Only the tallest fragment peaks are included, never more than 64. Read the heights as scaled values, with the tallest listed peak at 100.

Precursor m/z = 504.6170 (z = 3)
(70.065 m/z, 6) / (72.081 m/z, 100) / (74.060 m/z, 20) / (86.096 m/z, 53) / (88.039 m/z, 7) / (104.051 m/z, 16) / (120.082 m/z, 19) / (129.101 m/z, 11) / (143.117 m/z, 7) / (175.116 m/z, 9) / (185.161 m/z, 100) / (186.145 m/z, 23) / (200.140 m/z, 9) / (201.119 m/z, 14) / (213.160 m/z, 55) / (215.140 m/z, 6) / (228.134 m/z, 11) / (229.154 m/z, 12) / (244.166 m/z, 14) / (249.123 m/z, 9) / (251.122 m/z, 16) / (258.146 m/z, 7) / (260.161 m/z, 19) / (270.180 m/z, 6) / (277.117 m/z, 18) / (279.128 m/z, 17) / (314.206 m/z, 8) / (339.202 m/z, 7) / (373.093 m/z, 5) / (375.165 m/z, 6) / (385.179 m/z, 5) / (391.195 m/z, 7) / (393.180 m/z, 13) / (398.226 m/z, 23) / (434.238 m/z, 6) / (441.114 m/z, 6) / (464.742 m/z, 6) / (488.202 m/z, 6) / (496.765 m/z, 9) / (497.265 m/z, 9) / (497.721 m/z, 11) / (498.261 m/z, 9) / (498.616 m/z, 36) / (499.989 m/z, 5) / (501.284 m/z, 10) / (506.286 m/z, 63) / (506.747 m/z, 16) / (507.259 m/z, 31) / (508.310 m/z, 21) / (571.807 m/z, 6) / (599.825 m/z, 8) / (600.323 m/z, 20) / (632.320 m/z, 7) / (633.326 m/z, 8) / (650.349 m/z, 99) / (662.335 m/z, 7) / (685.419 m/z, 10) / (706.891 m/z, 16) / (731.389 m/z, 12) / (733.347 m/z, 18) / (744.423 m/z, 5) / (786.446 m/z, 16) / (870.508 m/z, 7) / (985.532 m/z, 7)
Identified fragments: 74.060 (y1++ +K), 244.166 (y2 +P), 685.419 (y6), 870.508 (y8 +AN), 985.532 (y9 +D), 599.825 (y12++ +GGV), 650.349 (y13++ +T), 706.891 (y14++ +L), 213.160 (b2 +VL), 314.206 (b3 +T), 129.101 (y1-H2O), 498.616 (precursor-H2O+++), 70.065 (immonium P), 72.081 (immonium V), 86.096 (immonium L/I), 88.039 (immonium D)
Shortlist:
1. VLTGGVDANALEKPK, 99%
Modified residues: none
Elemental formula: C66H114N18O22
Error: -4.2 ppm
Cleavages seen: 8 of 14
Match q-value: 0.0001
Protein match: Transcription termination factor Rho (rho, G4T0L4)
Organism: Methylotuvimicrobium alcaliphilum
Observed mass: 1510.829 Da
Stretches of unproven order: G4-V6, A8-N9, A10-K13

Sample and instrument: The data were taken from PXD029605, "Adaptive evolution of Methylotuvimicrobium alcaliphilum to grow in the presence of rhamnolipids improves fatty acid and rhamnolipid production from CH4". Sample origin: Methylotuvimicrobium alcaliphilum 20Z. Conditions of this sample: material: cells; medium: Pi medium with methane. Enzymatic digestion was performed using trypsin. Instrument of acquisition: 6550 iFunnel Q-TOF LC/MS.